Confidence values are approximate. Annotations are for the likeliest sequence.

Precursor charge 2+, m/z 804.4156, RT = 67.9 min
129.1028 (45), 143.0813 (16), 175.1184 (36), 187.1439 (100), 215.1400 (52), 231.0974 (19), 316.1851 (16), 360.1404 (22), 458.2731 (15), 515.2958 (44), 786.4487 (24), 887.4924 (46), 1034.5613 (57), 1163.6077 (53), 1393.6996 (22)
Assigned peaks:
ion	m/z
y1	175.12
y4	458.27
y5	515.30
y8	786.45
y9	887.49
y10	1034.56
y11	1163.61
y13	1393.70
b2	215.14
b3	316.19
a2	187.14
int TE	231.10
int TEE	360.14
Top candidate: TLTEEFTGTLGPSVR
Estimated probability: 0.99
Other candidates: none
Mods: none; Formula: C70H114N18O25; Error: -2.2 ppm; Share of listed intensity explained: 89%; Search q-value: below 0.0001; Residues whose order the peaks leave open: T1-L2, G8-L10, P12-V14

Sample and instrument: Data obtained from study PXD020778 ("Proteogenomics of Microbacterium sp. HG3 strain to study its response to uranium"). Origin (species): Microbacterium sp. Conditions of this sample: strain: HG3. The protease used was trypsin. The spectra were recorded on Q Exactive HF.